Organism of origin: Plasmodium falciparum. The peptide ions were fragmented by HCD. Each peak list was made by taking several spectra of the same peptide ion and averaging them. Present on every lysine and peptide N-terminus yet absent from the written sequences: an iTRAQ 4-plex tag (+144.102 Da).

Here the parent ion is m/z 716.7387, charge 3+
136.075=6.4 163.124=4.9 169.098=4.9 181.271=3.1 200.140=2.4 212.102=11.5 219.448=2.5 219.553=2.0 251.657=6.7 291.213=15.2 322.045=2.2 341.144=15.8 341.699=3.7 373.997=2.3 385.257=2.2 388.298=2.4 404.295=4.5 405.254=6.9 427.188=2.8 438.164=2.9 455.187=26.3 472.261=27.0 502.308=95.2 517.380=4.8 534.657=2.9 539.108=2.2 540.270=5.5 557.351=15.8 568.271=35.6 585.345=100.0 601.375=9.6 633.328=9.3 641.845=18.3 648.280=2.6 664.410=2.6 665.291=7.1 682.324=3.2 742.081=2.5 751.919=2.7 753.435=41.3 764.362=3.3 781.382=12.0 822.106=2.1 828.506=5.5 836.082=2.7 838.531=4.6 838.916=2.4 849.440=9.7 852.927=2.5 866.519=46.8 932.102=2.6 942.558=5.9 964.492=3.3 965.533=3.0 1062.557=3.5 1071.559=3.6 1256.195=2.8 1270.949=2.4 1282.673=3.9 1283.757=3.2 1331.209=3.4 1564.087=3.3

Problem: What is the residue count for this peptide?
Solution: 17 residues.

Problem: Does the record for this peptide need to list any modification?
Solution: No, none to report.

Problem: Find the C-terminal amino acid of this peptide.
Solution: That is lysine (K).

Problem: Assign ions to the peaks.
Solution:
* 585.345 = b4
* 502.308 = y3
* 866.519 = b7
* 753.435 = b6
* 568.271 = internal PNENI
* 472.261 = b3
* 455.187 = internal PNEN
* 641.845 = y10^2
* 557.351 = a4
* 341.144 = internal PNE
* 291.213 = y1
* 212.102 = internal PN
* 601.375 = y4
* 633.328 = y10-NH3^2
* 405.254 = y2
* 251.657 = y3^2
* 828.506 = y6
* 169.098 = internal PA
* 838.531 = a7
* 1282.673 = y10

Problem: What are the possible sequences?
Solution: VNNIPAIPNENINVPNK, probability 0.99

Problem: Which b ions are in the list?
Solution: b3, b4, b6 and b7.